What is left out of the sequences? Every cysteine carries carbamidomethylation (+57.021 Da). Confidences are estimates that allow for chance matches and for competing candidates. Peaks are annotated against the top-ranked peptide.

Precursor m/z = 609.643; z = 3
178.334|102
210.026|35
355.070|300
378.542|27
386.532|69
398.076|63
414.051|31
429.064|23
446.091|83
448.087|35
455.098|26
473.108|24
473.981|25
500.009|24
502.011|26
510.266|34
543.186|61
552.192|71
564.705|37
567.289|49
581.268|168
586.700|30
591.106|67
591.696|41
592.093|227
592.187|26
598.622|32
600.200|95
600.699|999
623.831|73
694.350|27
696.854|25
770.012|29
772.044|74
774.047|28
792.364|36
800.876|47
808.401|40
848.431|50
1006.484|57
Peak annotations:
581.27 y4
694.35 y5 +I
808.40 y6 +N
800.88 y13^2+
510.27 b9^2+
567.29 b10^2+ +N
623.83 b11^2+ +I
792.36 y13-NH3^2+
696.85 b12-NH3^2+
Putative IDs:
- ILDGHQLNQNIYDQR [probable]
Theoretical neutral mass: 1825.9071 Da; Bonds covered: 4 of 14; Protein match: Glycosyl-4,4'-diaponeurosporenoate acyltransferase (crtO, Q99R72); Precursor neutral mass: 1825.907 Da

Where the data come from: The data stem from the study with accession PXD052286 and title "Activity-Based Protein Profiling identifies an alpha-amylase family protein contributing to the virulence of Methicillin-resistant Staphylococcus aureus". The biological source of the sample is Staphylococcus aureus. Live cells labelled with biotinylated probes (2 µM) or DMSO, lysed in RIPA, streptavidin enrichment, on-bead trypsin digestion, C18 cleanup; nanoLC C18 60 min gradient, Orbitrap Exploris 480 DDA Top20; Proteome Discoverer 2.5. Sample details: strain: USA300 JE2; material: cells; medium: tryptic soy agar with 100 mM MgCl2; time: 24 h growth; extract: streptavidin enrichment of probe-labelled proteins. The peptides come from proteins digested with trypsin. Precursor fragmentation: CID.